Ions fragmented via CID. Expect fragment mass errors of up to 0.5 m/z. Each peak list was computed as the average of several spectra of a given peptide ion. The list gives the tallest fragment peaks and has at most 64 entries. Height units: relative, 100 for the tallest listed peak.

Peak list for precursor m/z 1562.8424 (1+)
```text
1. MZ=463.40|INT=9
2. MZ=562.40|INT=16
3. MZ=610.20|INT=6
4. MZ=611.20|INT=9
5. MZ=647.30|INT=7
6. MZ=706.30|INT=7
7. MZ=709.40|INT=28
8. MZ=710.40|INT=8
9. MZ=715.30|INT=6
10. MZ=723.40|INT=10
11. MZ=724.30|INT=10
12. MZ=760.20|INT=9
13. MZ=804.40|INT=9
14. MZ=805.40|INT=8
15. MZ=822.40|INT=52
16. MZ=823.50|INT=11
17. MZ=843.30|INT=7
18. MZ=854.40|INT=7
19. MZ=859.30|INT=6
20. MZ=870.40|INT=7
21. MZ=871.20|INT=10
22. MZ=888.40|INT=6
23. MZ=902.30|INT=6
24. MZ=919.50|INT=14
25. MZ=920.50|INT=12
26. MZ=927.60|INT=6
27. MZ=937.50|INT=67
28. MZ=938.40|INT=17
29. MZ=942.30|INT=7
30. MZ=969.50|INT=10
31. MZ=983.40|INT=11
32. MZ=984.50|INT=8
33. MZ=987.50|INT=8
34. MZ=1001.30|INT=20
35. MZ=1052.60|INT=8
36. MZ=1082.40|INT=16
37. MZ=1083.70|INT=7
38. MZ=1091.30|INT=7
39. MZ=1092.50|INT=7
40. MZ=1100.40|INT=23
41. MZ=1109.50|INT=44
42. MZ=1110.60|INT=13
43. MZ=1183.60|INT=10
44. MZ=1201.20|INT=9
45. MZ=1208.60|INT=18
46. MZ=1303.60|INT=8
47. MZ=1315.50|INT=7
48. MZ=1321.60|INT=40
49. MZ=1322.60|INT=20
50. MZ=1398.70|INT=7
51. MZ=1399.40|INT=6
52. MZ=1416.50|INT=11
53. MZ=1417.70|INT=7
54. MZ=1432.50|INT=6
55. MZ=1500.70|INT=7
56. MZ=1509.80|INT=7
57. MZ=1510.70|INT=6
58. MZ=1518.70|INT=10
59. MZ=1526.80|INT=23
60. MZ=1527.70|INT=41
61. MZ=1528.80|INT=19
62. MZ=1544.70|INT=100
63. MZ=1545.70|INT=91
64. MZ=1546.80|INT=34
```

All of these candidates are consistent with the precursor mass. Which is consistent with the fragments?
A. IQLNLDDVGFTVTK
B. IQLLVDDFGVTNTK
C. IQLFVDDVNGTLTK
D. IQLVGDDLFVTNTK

D
b and y ions matched to peaks: 4 for A, 9 for B, 4 for C and 15 for D.

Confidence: near certain
Assigned peaks: 1544.70 precursor-H2O; 937.50 y8; 822.40 y7; 1109.50 y10; 1321.60 y12; 709.40 y6; 1100.40 b10; 1001.30 b9; 1322.60 y12 isotope; 1208.60 y11; 938.40 y8 isotope; 1082.40 b10-H2O; 562.40 y5; 919.50 y8-H2O; 1110.60 y10 isotope; 983.40 b9-H2O; 823.50 y7 isotope; 1416.50 b13; 1183.60 b11-H2O; 723.40 b7-H2O; 804.40 y7-H2O; 1052.60 y9; 984.50 b9-H2O isotope; 710.40 y6 isotope; 1417.70 b13 isotope; 1398.70 b13-H2O